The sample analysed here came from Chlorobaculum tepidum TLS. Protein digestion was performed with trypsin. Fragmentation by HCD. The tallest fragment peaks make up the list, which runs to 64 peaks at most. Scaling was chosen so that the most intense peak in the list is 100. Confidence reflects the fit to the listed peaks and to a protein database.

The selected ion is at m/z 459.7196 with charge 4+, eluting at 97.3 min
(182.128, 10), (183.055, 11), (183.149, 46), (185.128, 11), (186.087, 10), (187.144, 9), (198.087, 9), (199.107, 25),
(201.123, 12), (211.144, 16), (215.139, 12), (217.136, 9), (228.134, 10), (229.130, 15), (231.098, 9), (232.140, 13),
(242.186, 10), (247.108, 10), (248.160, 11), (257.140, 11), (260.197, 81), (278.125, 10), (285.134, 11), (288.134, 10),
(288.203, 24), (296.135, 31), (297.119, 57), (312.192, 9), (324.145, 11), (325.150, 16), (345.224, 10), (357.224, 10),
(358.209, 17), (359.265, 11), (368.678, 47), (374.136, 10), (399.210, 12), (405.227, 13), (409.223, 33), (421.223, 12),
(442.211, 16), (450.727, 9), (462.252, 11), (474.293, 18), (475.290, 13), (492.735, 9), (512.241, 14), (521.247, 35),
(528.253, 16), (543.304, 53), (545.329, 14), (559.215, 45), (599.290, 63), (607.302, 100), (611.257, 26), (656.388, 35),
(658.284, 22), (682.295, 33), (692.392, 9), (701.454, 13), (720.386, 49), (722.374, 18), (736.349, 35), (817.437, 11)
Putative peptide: SAHWEAIGTFHAEHSR (99%)
Mods: none
Elemental formula: C81H114N26O24
Intensity explained: 25%
Bonds covered: 10 of 15
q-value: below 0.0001
Organism: Chlorobaculum tepidum
Precursor neutral mass: 1834.849 Da
Fragment assignments: y5 = 599.290; y6 2+ = 368.678; y9 2+ = 521.247; y6 = 736.349; b6 = 682.295; b3 = 296.135; b5 = 611.257; y4 = 528.253; y7 2+ = 442.211; y9-H2O 2+ = 512.241; y3 = 399.210; b3-H2O = 278.125; y8 2+ = 492.735